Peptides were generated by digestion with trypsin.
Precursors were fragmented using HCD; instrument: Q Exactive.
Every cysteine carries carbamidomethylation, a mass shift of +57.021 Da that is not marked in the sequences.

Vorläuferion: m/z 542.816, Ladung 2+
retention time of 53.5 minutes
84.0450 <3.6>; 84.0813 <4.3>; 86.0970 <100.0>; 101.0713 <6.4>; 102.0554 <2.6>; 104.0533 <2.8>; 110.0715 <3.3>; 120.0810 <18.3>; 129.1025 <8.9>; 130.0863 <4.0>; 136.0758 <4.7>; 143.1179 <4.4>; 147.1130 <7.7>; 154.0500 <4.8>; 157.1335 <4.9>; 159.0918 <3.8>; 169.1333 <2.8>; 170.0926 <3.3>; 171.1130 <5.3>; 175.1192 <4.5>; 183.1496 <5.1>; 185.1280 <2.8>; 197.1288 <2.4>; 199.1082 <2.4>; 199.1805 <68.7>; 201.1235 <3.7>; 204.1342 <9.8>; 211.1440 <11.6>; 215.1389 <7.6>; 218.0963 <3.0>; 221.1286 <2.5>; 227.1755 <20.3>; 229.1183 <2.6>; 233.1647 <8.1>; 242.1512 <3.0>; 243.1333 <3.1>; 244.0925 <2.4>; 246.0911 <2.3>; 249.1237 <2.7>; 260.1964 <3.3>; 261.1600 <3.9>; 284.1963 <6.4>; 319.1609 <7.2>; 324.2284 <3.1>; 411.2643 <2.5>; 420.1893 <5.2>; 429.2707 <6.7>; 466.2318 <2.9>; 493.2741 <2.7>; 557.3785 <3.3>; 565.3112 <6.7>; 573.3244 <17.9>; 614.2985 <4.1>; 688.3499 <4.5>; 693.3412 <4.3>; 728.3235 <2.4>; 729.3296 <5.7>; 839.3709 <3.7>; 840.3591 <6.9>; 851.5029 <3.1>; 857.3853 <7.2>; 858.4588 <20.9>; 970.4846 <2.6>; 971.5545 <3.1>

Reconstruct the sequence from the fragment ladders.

The precursor's neutral mass is 1083.617 Da, given m/z 542.816 and charge 2+.

y ions read from the C-terminal end; the starting point is water plus a proton (19.018):
y1 147.1130: +128.0952 = K
y2 260.1964: +113.0834 = L/I
y ion 573.3244: +313.1280 = an open gap
y ion 688.3499: +115.0255 = D
y ion 858.4588: +170.1089 = a gap that may be A + V, or G + L/I (this step gives no order)
y ion 971.5545: +113.0957 = L/I
From the last y ion to the whole peptide (MH+): 113.07 = L/I

Reading from the N-terminal end, the b series starts at a proton (1.007):
b2 227.1755: +226.1682 = perhaps L/I + L/I
b3 284.1963: +57.0208 = G

b 284.1963 plus y 688.3499 differs from the neutral mass plus two protons by 113.09 = L/I

Reading, N- to C-terminus: LLGLD[313.1280]LK (unresolved stretches are given as masses). Any L could be I.

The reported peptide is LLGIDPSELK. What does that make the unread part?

313.1280 = PSE (calculated 313.127)
Whole peptide: calculated 1083.618 Da, measured 1083.617.

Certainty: very high, 99%
Interpreted peaks: 84.0450 (E-H2O immonium); 84.0813 (K-NH3 immonium); 86.0970 (L/I immonium); 102.0554 (E immonium); 129.1025 (y(1)-H2O); 130.0863 (y(1)-NH3); 143.1179 (int(LG-CO)); 147.1130 (y(1)); 171.1130 (int(LG)); 199.1805 (a(2)); 201.1235 (int(ID-CO)); 215.1389 (int(EL-CO)); 227.1755 (b(2)); 229.1183 (int(ID)); 243.1333 (int(EL)); 260.1964 (y(2)); 284.1963 (b(3)); 573.3244 (y(5)); 688.3499 (y(6)); 858.4588 (y(8)); 971.5545 (y(9))